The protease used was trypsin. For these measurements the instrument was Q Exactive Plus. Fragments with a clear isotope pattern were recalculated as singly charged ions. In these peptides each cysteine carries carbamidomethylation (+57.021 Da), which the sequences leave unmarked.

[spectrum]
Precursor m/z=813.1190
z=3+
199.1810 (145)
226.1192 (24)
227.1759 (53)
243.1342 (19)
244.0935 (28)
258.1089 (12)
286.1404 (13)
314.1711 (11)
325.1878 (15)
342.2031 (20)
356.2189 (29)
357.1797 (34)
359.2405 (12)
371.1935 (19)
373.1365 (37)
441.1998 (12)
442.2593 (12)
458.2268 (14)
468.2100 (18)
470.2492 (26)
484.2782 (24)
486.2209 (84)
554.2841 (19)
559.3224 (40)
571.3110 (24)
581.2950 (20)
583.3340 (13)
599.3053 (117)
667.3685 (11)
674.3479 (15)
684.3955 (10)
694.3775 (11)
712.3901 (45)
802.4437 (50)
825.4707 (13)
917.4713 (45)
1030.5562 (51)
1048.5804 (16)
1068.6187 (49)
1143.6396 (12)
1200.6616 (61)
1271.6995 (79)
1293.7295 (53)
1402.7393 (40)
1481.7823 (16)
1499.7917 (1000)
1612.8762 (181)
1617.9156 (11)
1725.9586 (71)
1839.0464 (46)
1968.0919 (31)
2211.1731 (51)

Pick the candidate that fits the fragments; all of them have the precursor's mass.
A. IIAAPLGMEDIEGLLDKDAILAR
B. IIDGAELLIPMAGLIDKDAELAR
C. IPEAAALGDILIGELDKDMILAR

(B)

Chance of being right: 99%
Fragment assignments: [(359.2405, "y3"), (559.3224, "y5"), (674.3479, "y6"), (802.4437, "y7"), (917.4713, "y8"), (1030.5562, "y9"), (1143.6396, "y10"), (1200.6616, "y11"), (1271.6995, "y12"), (1402.7393, "y13"), (1499.7917, "y14"), (1612.8762, "y15"), (1725.9586, "y16"), (1839.0464, "y17"), (1968.0919, "y18"), (1048.5804, "y20++"), (2211.1731, "y21"), (227.1759, "b2"), (342.2031, "b3"), (599.3053, "b6"), (712.3901, "b7"), (825.4707, "b8"), (1481.7823, "y14-H2O"), (581.2950, "b6-H2O"), (694.3775, "b7-H2O"), (199.1810, "a2"), (571.3110, "a6"), (684.3955, "a7"), (243.1342, "internal EL"), (244.0935, "internal DGA"), (258.1089, "internal GAE"), (286.1404, "internal IDG"), (314.1711, "internal AEL"), (356.2189, "internal ELL"), (357.1797, "internal IDGA"), (371.1935, "internal GAEL"), (373.1365, "internal DGAE")]